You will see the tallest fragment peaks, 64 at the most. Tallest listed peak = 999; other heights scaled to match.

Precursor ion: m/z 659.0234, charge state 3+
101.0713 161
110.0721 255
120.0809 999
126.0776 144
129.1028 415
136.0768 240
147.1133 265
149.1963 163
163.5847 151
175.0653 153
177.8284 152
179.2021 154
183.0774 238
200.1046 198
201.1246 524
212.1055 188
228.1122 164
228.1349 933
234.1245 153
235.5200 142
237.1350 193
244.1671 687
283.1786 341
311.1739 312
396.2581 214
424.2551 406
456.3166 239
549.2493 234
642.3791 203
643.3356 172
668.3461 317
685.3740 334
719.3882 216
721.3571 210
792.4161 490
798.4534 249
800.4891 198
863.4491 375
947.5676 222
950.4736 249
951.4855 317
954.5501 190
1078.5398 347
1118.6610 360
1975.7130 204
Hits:
  LNFPGGVLVGASAGFMNVPK: 0.99
Formula: C91H143N23O24S; Error: +4.4 ppm; Explained intensity: 52%; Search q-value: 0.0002; Species: Saccharomyces cerevisiae; Order not fixed by the main ion series: L1-N2, F3-V7, G14-V18
Fragment assignments: 120.0809 (Imm-F), 129.1028 (y1-H2O+), 147.1133 (y1+), 212.1055 (int PGG), 228.1349 (b2+), 244.1671 (y2+), 311.1739 (int NVP), 424.2551 (int PGGVL), 668.3461 (b7-NH3+), 685.3740 (b7+), 792.4161 (y7+), 798.4534 (b8+), 863.4491 (y8+), 950.4736 (y9+), 954.5501 (b10+), 1078.5398 (y11+)

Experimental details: Organism(s): Saccharomyces cerevisiae. Recorded for this sample: material: mitochondria; genotype: wild type; method: Orbitrap Exploris 480, DDA positive mode. Enzymatic digestion was performed using trypsin. The fragments were produced by HCD.